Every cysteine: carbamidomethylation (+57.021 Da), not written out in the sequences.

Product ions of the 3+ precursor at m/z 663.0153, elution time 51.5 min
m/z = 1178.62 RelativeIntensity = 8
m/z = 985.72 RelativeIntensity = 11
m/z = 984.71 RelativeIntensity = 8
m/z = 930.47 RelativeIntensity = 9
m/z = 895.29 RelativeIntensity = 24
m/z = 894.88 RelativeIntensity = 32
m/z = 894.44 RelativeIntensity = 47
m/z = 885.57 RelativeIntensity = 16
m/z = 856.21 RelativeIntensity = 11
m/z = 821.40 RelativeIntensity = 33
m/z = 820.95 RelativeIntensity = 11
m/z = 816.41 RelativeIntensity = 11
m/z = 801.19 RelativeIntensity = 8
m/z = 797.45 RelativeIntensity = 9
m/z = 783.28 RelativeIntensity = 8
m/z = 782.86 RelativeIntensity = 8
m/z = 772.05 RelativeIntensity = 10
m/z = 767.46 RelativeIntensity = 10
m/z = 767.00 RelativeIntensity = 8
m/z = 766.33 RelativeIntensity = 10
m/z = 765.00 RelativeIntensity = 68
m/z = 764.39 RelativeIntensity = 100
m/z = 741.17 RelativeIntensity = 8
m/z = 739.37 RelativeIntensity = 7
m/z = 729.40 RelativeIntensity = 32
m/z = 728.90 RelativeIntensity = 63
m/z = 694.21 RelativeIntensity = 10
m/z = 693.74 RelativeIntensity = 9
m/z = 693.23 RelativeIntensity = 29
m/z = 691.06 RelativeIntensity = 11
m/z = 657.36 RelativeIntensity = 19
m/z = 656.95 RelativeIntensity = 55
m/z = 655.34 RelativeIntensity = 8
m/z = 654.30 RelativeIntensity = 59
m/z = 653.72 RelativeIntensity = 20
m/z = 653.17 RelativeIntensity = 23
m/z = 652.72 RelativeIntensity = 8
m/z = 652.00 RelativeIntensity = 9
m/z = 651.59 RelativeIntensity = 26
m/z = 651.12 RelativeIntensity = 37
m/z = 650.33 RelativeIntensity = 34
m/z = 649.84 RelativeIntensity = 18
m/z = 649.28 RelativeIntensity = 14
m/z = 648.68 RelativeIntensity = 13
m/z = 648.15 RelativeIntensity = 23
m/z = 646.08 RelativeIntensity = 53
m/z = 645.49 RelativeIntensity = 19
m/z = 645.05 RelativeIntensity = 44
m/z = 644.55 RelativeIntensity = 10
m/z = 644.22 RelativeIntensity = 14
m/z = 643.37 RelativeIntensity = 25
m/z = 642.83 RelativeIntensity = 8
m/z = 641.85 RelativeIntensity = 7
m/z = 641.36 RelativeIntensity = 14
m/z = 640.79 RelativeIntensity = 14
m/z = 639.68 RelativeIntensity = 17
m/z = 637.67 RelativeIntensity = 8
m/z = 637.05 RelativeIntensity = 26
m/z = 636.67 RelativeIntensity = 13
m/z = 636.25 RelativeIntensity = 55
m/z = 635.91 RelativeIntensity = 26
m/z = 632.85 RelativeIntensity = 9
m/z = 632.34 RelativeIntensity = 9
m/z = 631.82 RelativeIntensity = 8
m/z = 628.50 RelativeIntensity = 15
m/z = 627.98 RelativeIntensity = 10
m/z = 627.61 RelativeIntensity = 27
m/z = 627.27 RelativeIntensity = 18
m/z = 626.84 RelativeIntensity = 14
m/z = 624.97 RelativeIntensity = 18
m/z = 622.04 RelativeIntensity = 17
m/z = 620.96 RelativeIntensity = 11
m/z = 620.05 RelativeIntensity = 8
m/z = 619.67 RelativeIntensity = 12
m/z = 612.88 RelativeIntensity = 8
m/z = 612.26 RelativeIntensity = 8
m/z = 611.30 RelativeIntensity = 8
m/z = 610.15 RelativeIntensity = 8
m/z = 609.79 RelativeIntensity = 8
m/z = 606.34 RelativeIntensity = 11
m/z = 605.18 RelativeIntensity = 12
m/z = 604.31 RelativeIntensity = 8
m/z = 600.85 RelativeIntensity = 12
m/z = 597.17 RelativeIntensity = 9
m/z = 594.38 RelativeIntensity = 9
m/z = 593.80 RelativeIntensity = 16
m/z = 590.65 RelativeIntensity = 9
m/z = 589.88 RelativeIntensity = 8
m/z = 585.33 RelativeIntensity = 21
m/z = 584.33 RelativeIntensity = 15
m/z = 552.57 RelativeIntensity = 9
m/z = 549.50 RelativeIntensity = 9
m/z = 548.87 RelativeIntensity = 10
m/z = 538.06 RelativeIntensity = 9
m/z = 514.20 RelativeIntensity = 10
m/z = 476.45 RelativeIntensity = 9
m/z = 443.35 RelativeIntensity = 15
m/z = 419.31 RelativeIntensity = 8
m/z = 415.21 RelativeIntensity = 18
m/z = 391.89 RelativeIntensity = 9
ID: QAFIAAAQSFDAYKGTVAK (confidence 99%)
PTMs: none
Elemental formula: C91H139N23O27
Matched intensity: 21%
Cleavages seen: 6 of 18
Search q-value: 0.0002
Source protein: Endochitinase At2g43620 (At2g43620, O22841)
Protein positions: 119-137
Observed mass: 1986.024 Da
Matched peaks:
b6-H2O	584.33
y11++	593.80
b12++	611.30
prec-H2O+++	656.95
y14++	728.90
y15++	764.39
y7	766.33
b8	801.19
y16++	821.40
b17++ or y17-H2O++	885.57
y17++	894.44

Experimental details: The sample comes from Arabidopsis thaliana. Seedlings grown 12 days on Cu-sufficient or Cu-deficient plates; TST-AGO1 complexes purified on Strep-Tactin XT; short SDS-PAGE, in-gel trypsin digestion, C18 desalting; nanoLC C18 60 min gradient, Orbitrap Fusion positive DDA Top50 with CID ion-trap MS/MS. The sample: strain: Col-0; material: seedlings; time: 12 days growth; extract: Strep-Tactin affinity purification of TST-AGO1 complexes. The proteins had been digested by trypsin. Peptides were fragmented with CID and the spectra were recorded on Orbitrap Fusion. The fragment scans are low resolution (about ±0.5 m/z).